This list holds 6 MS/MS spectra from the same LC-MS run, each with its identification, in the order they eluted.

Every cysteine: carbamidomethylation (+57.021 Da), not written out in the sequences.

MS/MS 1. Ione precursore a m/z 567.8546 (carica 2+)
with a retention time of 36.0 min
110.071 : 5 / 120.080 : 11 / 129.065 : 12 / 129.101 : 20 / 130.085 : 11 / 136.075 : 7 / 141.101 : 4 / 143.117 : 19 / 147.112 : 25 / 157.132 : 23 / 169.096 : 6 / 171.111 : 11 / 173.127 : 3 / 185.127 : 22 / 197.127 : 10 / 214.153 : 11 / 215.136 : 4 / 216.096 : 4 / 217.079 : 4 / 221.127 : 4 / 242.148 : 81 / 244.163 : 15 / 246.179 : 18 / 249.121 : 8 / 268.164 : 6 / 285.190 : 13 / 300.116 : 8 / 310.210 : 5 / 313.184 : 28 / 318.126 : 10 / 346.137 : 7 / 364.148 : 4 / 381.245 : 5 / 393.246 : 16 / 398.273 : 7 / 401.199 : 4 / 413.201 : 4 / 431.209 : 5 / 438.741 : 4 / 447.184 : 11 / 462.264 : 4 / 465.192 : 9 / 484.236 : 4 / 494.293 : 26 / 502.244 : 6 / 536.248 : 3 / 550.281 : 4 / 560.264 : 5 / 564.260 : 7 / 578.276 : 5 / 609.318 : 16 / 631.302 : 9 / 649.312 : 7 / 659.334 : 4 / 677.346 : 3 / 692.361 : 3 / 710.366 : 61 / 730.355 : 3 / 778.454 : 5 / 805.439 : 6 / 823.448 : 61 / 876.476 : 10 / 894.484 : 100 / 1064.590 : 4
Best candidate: APVHFLIIPK
Estimated confidence: very likely
Molecular formula: C57H91N13O11 | Monoisotopic mass: 1133.6961 Da | Mass error: -1.3 ppm | Intensity explained: 13% | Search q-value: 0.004
Assignments:
110.071 : 5 immonium H / 120.080 : 11 immonium F / 129.065 : 12 none / 129.101 : 20 y1-H2O / 130.085 : 11 y1-NH3 / 136.075 : 7 none / 141.101 : 4 a2 / 143.117 : 19 none / 147.112 : 25 y1 / 157.132 : 23 none / 169.096 : 6 b2 / 171.111 : 11 none / 173.127 : 3 none / 185.127 : 22 none / 197.127 : 10 none / 214.153 : 11 none / 215.136 : 4 none / 216.096 : 4 none / 217.079 : 4 none / 221.127 : 4 none / 242.148 : 81 none / 244.163 : 15 y2 / 246.179 : 18 none / 249.121 : 8 none / 268.164 : 6 b3 / 285.190 : 13 none / 300.116 : 8 none / 310.210 : 5 none / 313.184 : 28 none / 318.126 : 10 none / 346.137 : 7 none / 364.148 : 4 none / 381.245 : 5 none / 393.246 : 16 none / 398.273 : 7 none / 401.199 : 4 none / 413.201 : 4 none / 431.209 : 5 none / 438.741 : 4 none / 447.184 : 11 none / 462.264 : 4 none / 465.192 : 9 none / 484.236 : 4 none / 494.293 : 26 none / 502.244 : 6 none / 536.248 : 3 none / 550.281 : 4 none / 560.264 : 5 none / 564.260 : 7 none / 578.276 : 5 none / 609.318 : 16 none / 631.302 : 9 none / 649.312 : 7 none / 659.334 : 4 none / 677.346 : 3 none / 692.361 : 3 none / 710.366 : 61 none / 730.355 : 3 none / 778.454 : 5 b7 / 805.439 : 6 none / 823.448 : 61 none / 876.476 : 10 none / 894.484 : 100 none / 1064.590 : 4 none
Probably co-isolated: AGIALTDTFVK/2 at m/z 568.32, with b2 129.07, b3 242.15, y2 246.18, b4 313.18, y3 393.25, y4 494.29, y5 609.32, y6 710.37, y7 823.45, y8 894.48, y10 1064.59

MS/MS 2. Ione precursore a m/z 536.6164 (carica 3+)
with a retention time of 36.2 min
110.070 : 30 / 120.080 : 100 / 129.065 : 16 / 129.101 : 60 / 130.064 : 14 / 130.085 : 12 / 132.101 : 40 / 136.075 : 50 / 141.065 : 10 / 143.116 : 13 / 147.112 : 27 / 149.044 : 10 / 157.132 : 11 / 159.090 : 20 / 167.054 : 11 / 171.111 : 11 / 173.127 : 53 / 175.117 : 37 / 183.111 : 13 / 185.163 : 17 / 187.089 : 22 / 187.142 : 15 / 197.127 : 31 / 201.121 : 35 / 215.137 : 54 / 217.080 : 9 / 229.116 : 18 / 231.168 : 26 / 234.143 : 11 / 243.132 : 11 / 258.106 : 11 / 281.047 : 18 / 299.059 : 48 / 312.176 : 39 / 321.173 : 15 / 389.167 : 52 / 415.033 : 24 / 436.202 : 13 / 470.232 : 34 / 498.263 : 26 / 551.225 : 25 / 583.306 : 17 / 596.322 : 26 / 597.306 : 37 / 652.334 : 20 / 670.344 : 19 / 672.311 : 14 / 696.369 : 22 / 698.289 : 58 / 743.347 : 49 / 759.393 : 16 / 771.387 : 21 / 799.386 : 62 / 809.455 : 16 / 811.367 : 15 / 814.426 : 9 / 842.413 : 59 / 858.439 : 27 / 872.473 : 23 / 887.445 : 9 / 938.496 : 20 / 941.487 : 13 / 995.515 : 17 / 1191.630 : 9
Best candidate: ELAGAEVELVGLDHR
Estimated confidence: near certain
Molecular formula: C69H114N20O24 | Monoisotopic mass: 1606.8315 Da | Mass error: -2.6 ppm | Intensity explained: 23% | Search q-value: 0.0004
Assignments:
110.070 : 30 immonium H / 120.080 : 100 none / 129.065 : 16 none / 129.101 : 60 none / 130.064 : 14 none / 130.085 : 12 none / 132.101 : 40 none / 136.075 : 50 none / 141.065 : 10 none / 143.116 : 13 none / 147.112 : 27 none / 149.044 : 10 none / 157.132 : 11 none / 159.090 : 20 none / 167.054 : 11 none / 171.111 : 11 none / 173.127 : 53 none / 175.117 : 37 y1 / 183.111 : 13 none / 185.163 : 17 none / 187.089 : 22 none / 187.142 : 15 none / 197.127 : 31 none / 201.121 : 35 none / 215.137 : 54 a2 / 217.080 : 9 none / 229.116 : 18 none / 231.168 : 26 none / 234.143 : 11 none / 243.132 : 11 b2 / 258.106 : 11 internal GAE / 281.047 : 18 none / 299.059 : 48 none / 312.176 : 39 y2 / 321.173 : 15 none / 389.167 : 52 none / 415.033 : 24 none / 436.202 : 13 none / 470.232 : 34 none / 498.263 : 26 none / 551.225 : 25 none / 583.306 : 17 none / 596.322 : 26 none / 597.306 : 37 y5 / 652.334 : 20 b7-H2O / 670.344 : 19 b7 / 672.311 : 14 none / 696.369 : 22 y6 / 698.289 : 58 none / 743.347 : 49 none / 759.393 : 16 none / 771.387 : 21 none / 799.386 : 62 b8 / 809.455 : 16 y7 / 811.367 : 15 none / 814.426 : 9 none / 842.413 : 59 none / 858.439 : 27 none / 872.473 : 23 none / 887.445 : 9 none / 938.496 : 20 y8 / 941.487 : 13 none / 995.515 : 17 none / 1191.630 : 9 none
Probably co-isolated: TRPDLSEIFDDSSK/3 at m/z 537.26, with y1 147.11, y2 234.14, y3 321.17, y4 436.20, b4 470.23, y5 551.23, y6 698.29

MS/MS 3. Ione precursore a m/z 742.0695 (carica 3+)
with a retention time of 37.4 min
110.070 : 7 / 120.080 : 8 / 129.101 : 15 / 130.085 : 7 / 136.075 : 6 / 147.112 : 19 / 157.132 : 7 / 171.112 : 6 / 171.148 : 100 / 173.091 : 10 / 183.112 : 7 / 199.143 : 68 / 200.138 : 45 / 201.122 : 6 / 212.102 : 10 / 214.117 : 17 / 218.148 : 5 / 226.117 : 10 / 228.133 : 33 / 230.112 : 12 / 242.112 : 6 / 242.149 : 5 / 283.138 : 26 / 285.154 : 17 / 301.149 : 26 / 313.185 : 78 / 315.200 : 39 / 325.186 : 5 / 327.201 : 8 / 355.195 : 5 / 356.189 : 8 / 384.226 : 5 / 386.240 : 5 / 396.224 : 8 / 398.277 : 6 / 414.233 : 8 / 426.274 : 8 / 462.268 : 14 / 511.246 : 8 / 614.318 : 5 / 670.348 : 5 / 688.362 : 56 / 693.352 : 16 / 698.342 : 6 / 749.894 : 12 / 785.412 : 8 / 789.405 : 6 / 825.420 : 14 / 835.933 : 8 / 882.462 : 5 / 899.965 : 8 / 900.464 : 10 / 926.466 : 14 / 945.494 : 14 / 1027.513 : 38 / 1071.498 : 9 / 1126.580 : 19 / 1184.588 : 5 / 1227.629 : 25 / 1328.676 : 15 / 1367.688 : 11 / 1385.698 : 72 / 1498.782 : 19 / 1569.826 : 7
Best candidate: VVNLGATAIGTTVTTHPEFPAK
Estimated confidence: near certain
Molecular formula: C100H162N26O31 | Monoisotopic mass: 2223.1899 Da | Mass error: -1.5 ppm | Intensity explained: 85% | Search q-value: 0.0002
Assignments:
110.070 : 7 immonium H / 120.080 : 8 immonium F / 129.101 : 15 y1-H2O / 130.085 : 7 y1-NH3 / 136.075 : 6 none / 147.112 : 19 y1 / 157.132 : 7 none / 171.112 : 6 internal LG / 171.148 : 100 a2 / 173.091 : 10 internal AT / 183.112 : 7 none / 199.143 : 68 b2 / 200.138 : 45 y2-H2O / 201.122 : 6 y2-NH3 / 212.102 : 10 internal GAT-H2O / 214.117 : 17 internal VN / 218.148 : 5 y2 / 226.117 : 10 none / 228.133 : 33 internal NL / 230.112 : 12 internal GAT / 242.112 : 6 none / 242.149 : 5 internal LGA / 283.138 : 26 none / 285.154 : 17 internal NLG / 301.149 : 26 internal GATA / 313.185 : 78 b3 / 315.200 : 39 y3 / 325.186 : 5 none / 327.201 : 8 internal VNL / 355.195 : 5 none / 356.189 : 8 internal NLGA / 384.226 : 5 none / 386.240 : 5 none / 396.224 : 8 none / 398.277 : 6 none / 414.233 : 8 none / 426.274 : 8 none / 462.268 : 14 y4 / 511.246 : 8 none / 614.318 : 5 y11++ / 670.348 : 5 y6-H2O / 688.362 : 56 y6 / 693.352 : 16 y13++ / 698.342 : 6 none / 749.894 : 12 y14++ / 785.412 : 8 y15++ / 789.405 : 6 none / 825.420 : 14 y7 / 835.933 : 8 y16++ / 882.462 : 5 none / 899.965 : 8 y18++ / 900.464 : 10 y18++ M+1 / 926.466 : 14 y8 / 945.494 : 14 none / 1027.513 : 38 y9 / 1071.498 : 9 none / 1126.580 : 19 y10 / 1184.588 : 5 none / 1227.629 : 25 y11 / 1328.676 : 15 y12 / 1367.688 : 11 y13-H2O / 1385.698 : 72 y13 / 1498.782 : 19 y14 / 1569.826 : 7 y15

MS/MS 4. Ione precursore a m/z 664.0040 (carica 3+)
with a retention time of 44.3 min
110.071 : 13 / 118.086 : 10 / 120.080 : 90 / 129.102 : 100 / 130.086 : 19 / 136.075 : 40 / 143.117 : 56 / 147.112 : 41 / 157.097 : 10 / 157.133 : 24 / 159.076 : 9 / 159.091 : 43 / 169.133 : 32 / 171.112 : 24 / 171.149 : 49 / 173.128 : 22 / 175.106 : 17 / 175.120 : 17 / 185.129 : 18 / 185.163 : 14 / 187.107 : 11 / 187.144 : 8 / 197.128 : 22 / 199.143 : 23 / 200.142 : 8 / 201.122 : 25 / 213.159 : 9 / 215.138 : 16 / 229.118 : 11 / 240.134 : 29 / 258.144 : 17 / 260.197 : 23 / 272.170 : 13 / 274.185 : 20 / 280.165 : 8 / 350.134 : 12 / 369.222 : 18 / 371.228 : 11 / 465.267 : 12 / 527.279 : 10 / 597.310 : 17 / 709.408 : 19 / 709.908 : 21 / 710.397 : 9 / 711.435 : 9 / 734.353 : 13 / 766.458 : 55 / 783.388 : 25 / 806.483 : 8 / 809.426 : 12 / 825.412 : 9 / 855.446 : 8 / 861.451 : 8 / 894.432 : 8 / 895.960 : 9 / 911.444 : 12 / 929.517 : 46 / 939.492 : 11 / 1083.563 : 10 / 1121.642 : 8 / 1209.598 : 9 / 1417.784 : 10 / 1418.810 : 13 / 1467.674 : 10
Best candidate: AVWNNPVGGALQWNNPPR
Estimated confidence: very likely
Molecular formula: C90H132N28O24 | Monoisotopic mass: 1988.9969 Da | Mass error: -3.4 ppm | Intensity explained: 18% | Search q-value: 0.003
Assignments:
110.071 : 13 none / 118.086 : 10 none / 120.080 : 90 none / 129.102 : 100 none / 130.086 : 19 none / 136.075 : 40 none / 143.117 : 56 a2 / 147.112 : 41 none / 157.097 : 10 none / 157.133 : 24 none / 159.076 : 9 none / 159.091 : 43 immonium W / 169.133 : 32 none / 171.112 : 24 b2 / 171.149 : 49 none / 173.128 : 22 none / 175.106 : 17 none / 175.120 : 17 y1 / 185.129 : 18 none / 185.163 : 14 none / 187.107 : 11 none / 187.144 : 8 none / 197.128 : 22 none / 199.143 : 23 none / 200.142 : 8 none / 201.122 : 25 none / 213.159 : 9 none / 215.138 : 16 none / 229.118 : 11 none / 240.134 : 29 none / 258.144 : 17 none / 260.197 : 23 none / 272.170 : 13 y2 / 274.185 : 20 none / 280.165 : 8 none / 350.134 : 12 none / 369.222 : 18 y3 / 371.228 : 11 none / 465.267 : 12 none / 527.279 : 10 none / 597.310 : 17 y5 / 709.408 : 19 none / 709.908 : 21 none / 710.397 : 9 none / 711.435 : 9 none / 734.353 : 13 none / 766.458 : 55 none / 783.388 : 25 y6 / 806.483 : 8 none / 809.426 : 12 none / 825.412 : 9 none / 855.446 : 8 none / 861.451 : 8 none / 894.432 : 8 y7-NH3 / 895.960 : 9 none / 911.444 : 12 y7 / 929.517 : 46 none / 939.492 : 11 none / 1083.563 : 10 none / 1121.642 : 8 none / 1209.598 : 9 y11 / 1417.784 : 10 none / 1418.810 : 13 none / 1467.674 : 10 none

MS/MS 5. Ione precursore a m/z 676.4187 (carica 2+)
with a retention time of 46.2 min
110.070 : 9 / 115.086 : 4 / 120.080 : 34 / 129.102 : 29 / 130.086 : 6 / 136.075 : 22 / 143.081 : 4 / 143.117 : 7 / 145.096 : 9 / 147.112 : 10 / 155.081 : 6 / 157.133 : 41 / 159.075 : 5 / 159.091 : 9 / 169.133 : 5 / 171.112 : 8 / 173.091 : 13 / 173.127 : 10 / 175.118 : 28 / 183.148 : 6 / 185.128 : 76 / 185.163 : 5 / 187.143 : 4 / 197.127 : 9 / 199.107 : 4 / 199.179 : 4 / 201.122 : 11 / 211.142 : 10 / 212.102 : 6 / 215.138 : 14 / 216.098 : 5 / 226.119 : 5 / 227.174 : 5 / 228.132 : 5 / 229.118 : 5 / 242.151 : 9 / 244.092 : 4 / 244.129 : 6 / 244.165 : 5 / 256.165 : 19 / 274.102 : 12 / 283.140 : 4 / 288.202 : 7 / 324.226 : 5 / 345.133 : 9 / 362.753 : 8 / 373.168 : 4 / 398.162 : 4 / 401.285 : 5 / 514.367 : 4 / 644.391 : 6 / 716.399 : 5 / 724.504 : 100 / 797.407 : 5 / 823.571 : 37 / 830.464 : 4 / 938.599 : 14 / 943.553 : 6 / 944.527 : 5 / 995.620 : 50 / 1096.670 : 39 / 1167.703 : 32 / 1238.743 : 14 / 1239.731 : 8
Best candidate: IAATGDVPLLIIR
Estimated confidence: near certain
Molecular formula: C62H110N16O17 | Monoisotopic mass: 1350.8235 Da | Mass error: -0.5 ppm | Intensity explained: 68% | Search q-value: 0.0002
Assignments:
110.070 : 9 none / 115.086 : 4 internal AA-CO / 120.080 : 34 none / 129.102 : 29 none / 130.086 : 6 none / 136.075 : 22 none / 143.081 : 4 internal AA / 143.117 : 7 none / 145.096 : 9 internal AT-CO / 147.112 : 10 none / 155.081 : 6 internal AT-H2O / 157.133 : 41 a2 / 159.075 : 5 internal TG / 159.091 : 9 none / 169.133 : 5 internal VP-CO / 171.112 : 8 none / 173.091 : 13 internal AT / 173.127 : 10 none / 175.118 : 28 y1 / 183.148 : 6 internal PL-CO / 185.128 : 76 b2 / 185.163 : 5 none / 187.143 : 4 none / 197.127 : 9 internal VP / 199.107 : 4 none / 199.179 : 4 internal LL-CO / 201.122 : 11 none / 211.142 : 10 internal PL / 212.102 : 6 none / 215.138 : 14 none / 216.098 : 5 none / 226.119 : 5 internal AAT-H2O / 227.174 : 5 internal LL / 228.132 : 5 none / 229.118 : 5 none / 242.151 : 9 none / 244.092 : 4 none / 244.129 : 6 internal AAT / 244.165 : 5 none / 256.165 : 19 b3 / 274.102 : 12 internal TGD / 283.140 : 4 none / 288.202 : 7 y2 / 324.226 : 5 internal PLL / 345.133 : 9 none / 362.753 : 8 y6++ / 373.168 : 4 internal TGDV / 398.162 : 4 none / 401.285 : 5 y3 / 514.367 : 4 y4 / 644.391 : 6 none / 716.399 : 5 none / 724.504 : 100 y6 / 797.407 : 5 none / 823.571 : 37 y7 / 830.464 : 4 none / 938.599 : 14 y8 / 943.553 : 6 none / 944.527 : 5 none / 995.620 : 50 y9 / 1096.670 : 39 y10 / 1167.703 : 32 y11 / 1238.743 : 14 y12 / 1239.731 : 8 none

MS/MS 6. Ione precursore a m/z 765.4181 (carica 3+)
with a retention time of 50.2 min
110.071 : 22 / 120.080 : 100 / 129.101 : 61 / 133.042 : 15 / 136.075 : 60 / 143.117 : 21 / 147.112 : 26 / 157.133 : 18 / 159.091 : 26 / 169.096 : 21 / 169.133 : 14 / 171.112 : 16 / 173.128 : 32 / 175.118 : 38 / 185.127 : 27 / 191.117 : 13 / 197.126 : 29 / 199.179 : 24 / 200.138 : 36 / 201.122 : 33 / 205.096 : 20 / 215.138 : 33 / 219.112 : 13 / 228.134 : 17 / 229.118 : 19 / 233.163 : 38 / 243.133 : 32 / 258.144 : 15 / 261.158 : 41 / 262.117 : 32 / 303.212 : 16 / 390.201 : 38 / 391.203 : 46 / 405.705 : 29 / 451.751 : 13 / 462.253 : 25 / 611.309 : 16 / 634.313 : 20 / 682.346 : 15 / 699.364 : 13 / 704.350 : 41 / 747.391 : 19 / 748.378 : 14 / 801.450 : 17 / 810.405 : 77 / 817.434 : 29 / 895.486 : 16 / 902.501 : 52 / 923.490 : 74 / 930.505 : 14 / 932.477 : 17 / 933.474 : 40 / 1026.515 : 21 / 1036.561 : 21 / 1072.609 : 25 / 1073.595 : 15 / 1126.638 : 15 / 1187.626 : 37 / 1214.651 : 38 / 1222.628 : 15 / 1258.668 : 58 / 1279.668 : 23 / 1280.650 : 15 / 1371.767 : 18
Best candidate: RPELDAQLIADGITQQLEKR
Estimated confidence: near certain
Molecular formula: C98H168N30O33 | Monoisotopic mass: 2293.2390 Da | Mass error: -2.8 ppm | Intensity explained: 32% | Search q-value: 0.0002
Assignments:
110.071 : 22 none / 120.080 : 100 none / 129.101 : 61 none / 133.042 : 15 none / 136.075 : 60 none / 143.117 : 21 none / 147.112 : 26 none / 157.133 : 18 none / 159.091 : 26 none / 169.096 : 21 none / 169.133 : 14 none / 171.112 : 16 none / 173.128 : 32 none / 175.118 : 38 y1 / 185.127 : 27 none / 191.117 : 13 none / 197.126 : 29 none / 199.179 : 24 none / 200.138 : 36 none / 201.122 : 33 none / 205.096 : 20 none / 215.138 : 33 none / 219.112 : 13 none / 228.134 : 17 none / 229.118 : 19 none / 233.163 : 38 none / 243.133 : 32 none / 258.144 : 15 none / 261.158 : 41 none / 262.117 : 32 none / 303.212 : 16 y2 / 390.201 : 38 none / 391.203 : 46 none / 405.705 : 29 b7++ / 451.751 : 13 y7++ / 462.253 : 25 b8++ / 611.309 : 16 b5 / 634.313 : 20 none / 682.346 : 15 b6 / 699.364 : 13 none / 704.350 : 41 none / 747.391 : 19 b14++ / 748.378 : 14 none / 801.450 : 17 y6 / 810.405 : 77 b7 / 817.434 : 29 none / 895.486 : 16 none / 902.501 : 52 y7 / 923.490 : 74 b8 / 930.505 : 14 none / 932.477 : 17 none / 933.474 : 40 none / 1026.515 : 21 none / 1036.561 : 21 b9 / 1072.609 : 25 y9 / 1073.595 : 15 none / 1126.638 : 15 none / 1187.626 : 37 y10 / 1214.651 : 38 none / 1222.628 : 15 b11 / 1258.668 : 58 y11 / 1279.668 : 23 b12 / 1280.650 : 15 none / 1371.767 : 18 y12

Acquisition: Conditions of this sample: organism: human gut metagenome; material: feces (ex vivo cultured gut microbiota). Digested with trypsin. Mass spectrometer Orbitrap Exploris 480, fragmentation HCD.